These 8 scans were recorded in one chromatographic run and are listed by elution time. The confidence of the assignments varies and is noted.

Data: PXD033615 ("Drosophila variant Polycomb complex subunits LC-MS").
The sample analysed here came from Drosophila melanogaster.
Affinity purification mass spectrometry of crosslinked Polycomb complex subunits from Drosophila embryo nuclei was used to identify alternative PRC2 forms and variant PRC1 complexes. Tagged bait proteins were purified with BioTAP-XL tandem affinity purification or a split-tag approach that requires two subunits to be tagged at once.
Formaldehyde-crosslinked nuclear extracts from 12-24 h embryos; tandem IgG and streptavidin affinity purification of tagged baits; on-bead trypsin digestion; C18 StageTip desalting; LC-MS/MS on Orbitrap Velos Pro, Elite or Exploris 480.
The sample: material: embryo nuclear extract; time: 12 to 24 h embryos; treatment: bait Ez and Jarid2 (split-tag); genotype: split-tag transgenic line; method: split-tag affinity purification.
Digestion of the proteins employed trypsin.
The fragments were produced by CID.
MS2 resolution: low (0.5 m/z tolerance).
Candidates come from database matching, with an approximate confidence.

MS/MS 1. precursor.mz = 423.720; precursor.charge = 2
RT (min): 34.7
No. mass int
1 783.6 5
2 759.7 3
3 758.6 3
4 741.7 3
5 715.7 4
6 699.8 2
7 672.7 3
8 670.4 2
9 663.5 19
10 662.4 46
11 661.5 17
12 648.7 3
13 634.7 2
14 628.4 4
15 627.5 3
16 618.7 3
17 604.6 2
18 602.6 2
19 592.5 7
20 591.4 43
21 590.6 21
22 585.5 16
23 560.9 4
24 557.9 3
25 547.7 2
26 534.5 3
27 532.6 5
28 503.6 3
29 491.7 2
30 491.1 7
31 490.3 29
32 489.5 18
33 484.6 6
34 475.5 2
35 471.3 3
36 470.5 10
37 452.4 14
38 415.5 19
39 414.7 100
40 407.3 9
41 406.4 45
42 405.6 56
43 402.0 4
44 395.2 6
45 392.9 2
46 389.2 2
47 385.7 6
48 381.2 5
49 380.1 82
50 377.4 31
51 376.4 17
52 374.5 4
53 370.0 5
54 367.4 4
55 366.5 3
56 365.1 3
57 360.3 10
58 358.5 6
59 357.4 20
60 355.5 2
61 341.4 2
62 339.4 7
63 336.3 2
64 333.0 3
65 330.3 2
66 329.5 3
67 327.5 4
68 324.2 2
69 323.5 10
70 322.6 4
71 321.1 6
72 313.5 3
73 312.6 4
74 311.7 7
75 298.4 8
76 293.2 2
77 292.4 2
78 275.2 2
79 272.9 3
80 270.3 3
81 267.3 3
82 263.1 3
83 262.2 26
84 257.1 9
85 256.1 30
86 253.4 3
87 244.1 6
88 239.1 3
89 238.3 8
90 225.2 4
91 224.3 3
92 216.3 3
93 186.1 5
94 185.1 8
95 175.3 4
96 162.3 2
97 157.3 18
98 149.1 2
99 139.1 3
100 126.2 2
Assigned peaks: none
Best candidate: unknown
Measured neutral mass: 845.425 Da

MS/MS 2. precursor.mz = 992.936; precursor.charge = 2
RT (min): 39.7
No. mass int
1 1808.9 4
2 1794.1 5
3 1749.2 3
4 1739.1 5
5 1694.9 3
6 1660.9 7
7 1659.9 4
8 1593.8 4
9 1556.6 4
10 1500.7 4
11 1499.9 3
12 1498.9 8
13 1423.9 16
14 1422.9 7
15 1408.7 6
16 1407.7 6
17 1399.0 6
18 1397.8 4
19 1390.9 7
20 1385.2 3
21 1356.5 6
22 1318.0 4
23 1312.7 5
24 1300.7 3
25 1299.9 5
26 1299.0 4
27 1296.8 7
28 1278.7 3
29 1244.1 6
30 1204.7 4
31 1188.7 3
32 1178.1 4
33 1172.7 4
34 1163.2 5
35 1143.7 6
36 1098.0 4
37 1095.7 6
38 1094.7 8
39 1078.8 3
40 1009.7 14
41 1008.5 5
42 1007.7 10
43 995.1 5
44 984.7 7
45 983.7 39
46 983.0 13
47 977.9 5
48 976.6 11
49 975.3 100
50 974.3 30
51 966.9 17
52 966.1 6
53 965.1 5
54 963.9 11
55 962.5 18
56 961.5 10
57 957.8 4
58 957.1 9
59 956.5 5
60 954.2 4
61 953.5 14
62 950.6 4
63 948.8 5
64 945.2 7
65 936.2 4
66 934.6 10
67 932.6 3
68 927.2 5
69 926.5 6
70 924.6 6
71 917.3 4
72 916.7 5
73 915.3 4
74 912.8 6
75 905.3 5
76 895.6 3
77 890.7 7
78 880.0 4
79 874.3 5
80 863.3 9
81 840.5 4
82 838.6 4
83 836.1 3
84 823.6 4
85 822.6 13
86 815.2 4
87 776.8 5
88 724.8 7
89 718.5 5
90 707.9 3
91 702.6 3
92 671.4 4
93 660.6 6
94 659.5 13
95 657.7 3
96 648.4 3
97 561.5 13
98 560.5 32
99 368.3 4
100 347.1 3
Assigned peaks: none
Best candidate: not identified
Measured neutral mass: 1983.857 Da

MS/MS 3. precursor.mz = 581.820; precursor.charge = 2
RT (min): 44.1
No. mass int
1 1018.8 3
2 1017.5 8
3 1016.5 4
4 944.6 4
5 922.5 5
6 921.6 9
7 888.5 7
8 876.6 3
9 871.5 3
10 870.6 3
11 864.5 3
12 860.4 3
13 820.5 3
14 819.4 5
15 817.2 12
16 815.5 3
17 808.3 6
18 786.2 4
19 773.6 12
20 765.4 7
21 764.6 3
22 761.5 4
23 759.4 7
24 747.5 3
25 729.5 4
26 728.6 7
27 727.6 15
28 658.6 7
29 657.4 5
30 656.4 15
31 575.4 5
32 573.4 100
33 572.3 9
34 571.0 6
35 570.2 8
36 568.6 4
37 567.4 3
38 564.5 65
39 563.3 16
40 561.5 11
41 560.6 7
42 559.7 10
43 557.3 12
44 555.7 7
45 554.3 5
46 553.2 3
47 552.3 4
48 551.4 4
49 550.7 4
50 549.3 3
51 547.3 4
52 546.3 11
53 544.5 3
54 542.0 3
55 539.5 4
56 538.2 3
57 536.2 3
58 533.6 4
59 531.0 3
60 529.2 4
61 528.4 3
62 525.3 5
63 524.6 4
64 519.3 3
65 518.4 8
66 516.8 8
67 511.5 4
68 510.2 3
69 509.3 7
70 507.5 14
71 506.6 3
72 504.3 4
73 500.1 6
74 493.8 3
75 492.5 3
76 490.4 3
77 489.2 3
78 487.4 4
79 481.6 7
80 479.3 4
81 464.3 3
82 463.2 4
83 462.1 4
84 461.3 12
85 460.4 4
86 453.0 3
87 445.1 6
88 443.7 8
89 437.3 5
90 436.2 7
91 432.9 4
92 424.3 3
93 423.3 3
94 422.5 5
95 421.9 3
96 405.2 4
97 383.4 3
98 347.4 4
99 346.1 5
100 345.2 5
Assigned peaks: 564.5 [b6], 656.4 [y6], 727.6 [y7], 507.5 [b5], 461.3 [y9^2+], 546.3 [b6-H2O], 921.6 [y9], 888.5 [b9], 728.6 [y7 M+1], 922.5 [y9 M+1], 657.4 [y6 M+1], 547.3 [b6-H2O M+1], 1016.5 [b10], 870.6 [b9-H2O]
Best candidate: LQGHAGPNLQK
Conf.: 99%
Mods: none; Bonds covered: 6 of 10; Protein: Histone-lysine N-methyltransferase E(z) (E(z), P42124); Measured neutral mass: 1161.625 Da

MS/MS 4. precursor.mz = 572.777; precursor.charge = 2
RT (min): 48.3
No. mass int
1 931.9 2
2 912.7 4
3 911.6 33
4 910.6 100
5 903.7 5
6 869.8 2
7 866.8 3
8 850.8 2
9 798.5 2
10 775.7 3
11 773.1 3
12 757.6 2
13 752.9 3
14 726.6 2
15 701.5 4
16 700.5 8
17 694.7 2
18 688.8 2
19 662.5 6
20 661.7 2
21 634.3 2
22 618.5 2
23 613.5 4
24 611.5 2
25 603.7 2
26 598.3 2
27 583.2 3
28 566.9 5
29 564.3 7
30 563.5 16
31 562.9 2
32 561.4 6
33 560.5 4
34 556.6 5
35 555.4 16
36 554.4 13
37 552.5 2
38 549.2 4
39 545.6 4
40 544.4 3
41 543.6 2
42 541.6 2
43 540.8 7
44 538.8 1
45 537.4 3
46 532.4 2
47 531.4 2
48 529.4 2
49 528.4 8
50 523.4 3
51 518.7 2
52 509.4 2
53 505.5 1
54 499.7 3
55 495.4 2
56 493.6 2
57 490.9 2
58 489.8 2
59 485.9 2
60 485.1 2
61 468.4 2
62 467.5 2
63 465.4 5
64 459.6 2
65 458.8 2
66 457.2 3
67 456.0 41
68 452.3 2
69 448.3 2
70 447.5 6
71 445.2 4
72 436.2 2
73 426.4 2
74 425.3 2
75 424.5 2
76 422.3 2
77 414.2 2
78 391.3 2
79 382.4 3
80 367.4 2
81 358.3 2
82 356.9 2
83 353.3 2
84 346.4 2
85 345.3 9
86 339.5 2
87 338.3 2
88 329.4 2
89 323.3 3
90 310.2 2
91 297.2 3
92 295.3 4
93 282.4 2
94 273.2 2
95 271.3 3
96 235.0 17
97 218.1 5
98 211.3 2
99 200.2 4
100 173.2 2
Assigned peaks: 910.6 [y7], 456.0 [y7^2+], 911.6 [y7 M+1], 235.0 [b2], 563.5 [p-H2O^2+], 700.5 [y5], 445.2 [b4], 701.5 [y5 M+1], 338.3 [y2]
Best candidate: SM(ox)PLSQFYR
Conf.: 65%
Measured neutral mass: 1143.539 Da

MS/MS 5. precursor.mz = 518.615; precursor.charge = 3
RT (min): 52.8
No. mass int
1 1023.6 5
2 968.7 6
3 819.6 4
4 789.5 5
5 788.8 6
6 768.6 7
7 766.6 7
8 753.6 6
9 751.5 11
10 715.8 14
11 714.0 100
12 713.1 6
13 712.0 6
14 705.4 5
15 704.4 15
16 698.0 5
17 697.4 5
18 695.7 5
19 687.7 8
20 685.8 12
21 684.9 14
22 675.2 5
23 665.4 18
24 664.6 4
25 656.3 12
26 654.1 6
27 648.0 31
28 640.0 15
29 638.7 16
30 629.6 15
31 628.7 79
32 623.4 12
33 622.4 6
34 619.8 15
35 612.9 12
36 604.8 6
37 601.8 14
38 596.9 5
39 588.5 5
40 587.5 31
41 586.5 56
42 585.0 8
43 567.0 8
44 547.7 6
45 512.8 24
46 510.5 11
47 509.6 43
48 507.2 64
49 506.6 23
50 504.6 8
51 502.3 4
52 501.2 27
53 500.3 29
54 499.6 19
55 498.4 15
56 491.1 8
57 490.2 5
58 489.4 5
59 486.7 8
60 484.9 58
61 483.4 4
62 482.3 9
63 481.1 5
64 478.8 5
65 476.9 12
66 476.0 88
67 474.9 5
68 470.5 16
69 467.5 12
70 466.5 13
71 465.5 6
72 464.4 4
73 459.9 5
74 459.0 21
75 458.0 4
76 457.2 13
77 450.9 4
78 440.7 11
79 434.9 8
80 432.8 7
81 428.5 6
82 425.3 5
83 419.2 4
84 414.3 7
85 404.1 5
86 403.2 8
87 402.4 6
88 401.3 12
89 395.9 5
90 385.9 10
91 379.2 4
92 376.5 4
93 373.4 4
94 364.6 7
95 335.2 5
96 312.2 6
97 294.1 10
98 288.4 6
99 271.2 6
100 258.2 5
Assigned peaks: 476.0 [y14^3+ or b10-H2O^2+], 628.7 [y12^2+], 484.9 [b10^2+], 586.5 [y6], 512.8 [p-H2O^3+], 459.0 [y9^2+], 704.4 [b15^2+ or y14-H2O^2+], 684.9 [y13^2+], 457.2 [y13^3+], 401.3 [y4-NH3], 489.4 [y5]
Best candidate: GAGISHDKTTPAALSK
Conf.: 85%
Mods: none; Bonds covered: 5 of 15; Protein: Jumonji, AT rich interactive domain protein 2 (Jarid2, Q9VT00); Measured neutral mass: 1552.823 Da

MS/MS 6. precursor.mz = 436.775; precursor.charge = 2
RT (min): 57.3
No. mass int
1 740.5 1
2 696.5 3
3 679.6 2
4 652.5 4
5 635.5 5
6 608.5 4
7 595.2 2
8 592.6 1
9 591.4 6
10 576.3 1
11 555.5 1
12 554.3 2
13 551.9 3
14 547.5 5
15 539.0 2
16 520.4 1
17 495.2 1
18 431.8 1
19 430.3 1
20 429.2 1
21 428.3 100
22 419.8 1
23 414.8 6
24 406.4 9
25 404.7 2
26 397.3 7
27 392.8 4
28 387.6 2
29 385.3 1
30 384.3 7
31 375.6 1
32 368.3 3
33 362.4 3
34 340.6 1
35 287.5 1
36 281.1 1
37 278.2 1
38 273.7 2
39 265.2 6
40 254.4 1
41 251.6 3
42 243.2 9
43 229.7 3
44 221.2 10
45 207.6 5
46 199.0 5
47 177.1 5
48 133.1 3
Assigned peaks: none
Best candidate: not identified
Measured neutral mass: 871.535 Da

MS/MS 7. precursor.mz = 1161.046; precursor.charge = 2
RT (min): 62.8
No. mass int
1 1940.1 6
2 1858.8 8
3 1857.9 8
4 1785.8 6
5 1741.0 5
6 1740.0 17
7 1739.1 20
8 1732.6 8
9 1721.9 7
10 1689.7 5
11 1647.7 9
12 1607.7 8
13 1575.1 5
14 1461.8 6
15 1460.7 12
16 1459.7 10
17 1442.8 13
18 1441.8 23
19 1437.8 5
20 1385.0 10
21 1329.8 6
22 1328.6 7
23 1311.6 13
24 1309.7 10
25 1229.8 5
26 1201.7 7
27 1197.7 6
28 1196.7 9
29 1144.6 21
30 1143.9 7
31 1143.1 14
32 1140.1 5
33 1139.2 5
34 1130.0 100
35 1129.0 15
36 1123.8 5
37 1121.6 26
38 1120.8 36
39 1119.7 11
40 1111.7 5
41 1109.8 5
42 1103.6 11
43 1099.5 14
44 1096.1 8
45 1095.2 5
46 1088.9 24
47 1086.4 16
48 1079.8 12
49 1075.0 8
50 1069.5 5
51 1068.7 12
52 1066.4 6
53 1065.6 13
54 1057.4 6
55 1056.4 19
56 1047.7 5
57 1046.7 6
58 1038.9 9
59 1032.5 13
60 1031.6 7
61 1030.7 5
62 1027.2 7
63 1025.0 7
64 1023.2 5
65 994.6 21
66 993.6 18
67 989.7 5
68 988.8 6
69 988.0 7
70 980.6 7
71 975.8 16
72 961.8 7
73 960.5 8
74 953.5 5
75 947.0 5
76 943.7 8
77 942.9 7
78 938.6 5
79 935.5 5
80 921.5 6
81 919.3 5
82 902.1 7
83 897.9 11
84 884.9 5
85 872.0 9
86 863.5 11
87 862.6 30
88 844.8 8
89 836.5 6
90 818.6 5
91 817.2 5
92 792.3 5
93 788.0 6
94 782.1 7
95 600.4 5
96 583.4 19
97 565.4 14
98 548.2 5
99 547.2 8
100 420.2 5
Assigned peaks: none
Best candidate: no confident match
Measured neutral mass: 2320.077 Da

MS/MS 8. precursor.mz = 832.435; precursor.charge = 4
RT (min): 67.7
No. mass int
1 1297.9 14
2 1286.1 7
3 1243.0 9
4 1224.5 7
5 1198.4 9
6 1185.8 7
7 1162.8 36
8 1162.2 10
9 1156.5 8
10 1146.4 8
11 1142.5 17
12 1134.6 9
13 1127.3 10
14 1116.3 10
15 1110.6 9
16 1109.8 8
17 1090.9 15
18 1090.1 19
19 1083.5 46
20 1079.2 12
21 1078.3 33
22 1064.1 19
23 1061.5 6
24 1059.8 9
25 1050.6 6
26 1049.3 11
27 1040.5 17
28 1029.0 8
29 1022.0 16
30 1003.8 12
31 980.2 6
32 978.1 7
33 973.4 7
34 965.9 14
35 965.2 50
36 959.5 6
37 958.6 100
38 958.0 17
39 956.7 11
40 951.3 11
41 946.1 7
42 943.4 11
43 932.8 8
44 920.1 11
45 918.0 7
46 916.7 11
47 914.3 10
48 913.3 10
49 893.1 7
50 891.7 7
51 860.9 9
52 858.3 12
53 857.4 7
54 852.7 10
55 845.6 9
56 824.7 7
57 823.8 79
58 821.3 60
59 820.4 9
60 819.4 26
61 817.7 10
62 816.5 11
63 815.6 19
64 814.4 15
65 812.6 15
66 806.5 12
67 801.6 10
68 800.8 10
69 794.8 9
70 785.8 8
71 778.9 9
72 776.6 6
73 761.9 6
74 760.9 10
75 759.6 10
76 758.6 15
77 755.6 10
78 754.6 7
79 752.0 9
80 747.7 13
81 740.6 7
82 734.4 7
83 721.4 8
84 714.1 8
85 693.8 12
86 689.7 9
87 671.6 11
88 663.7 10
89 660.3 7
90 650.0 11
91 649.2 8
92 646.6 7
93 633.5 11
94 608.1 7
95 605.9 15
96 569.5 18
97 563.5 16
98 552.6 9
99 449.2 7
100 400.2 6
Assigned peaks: none
Best candidate: not identified
Measured neutral mass: 3325.711 Da